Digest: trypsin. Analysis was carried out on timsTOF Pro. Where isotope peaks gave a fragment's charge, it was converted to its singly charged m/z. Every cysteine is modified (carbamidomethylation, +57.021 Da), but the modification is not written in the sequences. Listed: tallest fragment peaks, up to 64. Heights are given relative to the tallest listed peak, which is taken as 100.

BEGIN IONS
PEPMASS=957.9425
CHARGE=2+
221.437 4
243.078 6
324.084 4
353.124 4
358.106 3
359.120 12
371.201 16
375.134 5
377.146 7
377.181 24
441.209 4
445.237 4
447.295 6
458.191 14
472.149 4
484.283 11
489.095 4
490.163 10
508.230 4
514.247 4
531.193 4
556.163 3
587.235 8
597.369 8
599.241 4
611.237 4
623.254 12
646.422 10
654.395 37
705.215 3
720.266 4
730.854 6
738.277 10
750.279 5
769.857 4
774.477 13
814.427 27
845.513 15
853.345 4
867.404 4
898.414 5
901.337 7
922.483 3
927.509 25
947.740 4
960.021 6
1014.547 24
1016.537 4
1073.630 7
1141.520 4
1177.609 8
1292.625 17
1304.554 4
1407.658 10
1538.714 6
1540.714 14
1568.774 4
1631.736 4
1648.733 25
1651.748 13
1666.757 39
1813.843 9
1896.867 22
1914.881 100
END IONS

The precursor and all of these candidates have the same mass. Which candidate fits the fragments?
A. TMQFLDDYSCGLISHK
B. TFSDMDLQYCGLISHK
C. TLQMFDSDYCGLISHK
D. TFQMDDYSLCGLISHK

D
Matched b and y ions: 9 for A, 8 for B, 7 for C and 20 for D.

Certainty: firm, 99%
Ions assigned: 1914.881 p+, 1666.757 y14+, 654.395 y6+, 814.427 y7+, 927.509 y8+, 1648.733 y14-H2O+, 377.181 b3+, 1014.547 y9+, 1292.625 y11+, 371.201 y3+, 623.254 b5+, 484.283 y4+, 490.163 internal-QMDD, 738.277 b6+, 1407.658 y12+, 1813.843 y15+, 597.369 y5+, 1177.609 y10+, 901.337 b7+, 1538.714 y13+, 375.134 internal-QMD, 898.414 y15-H2O++, 1631.736 b14+, 508.230 b4+, 720.266 b6-H2O+, 769.857 y13++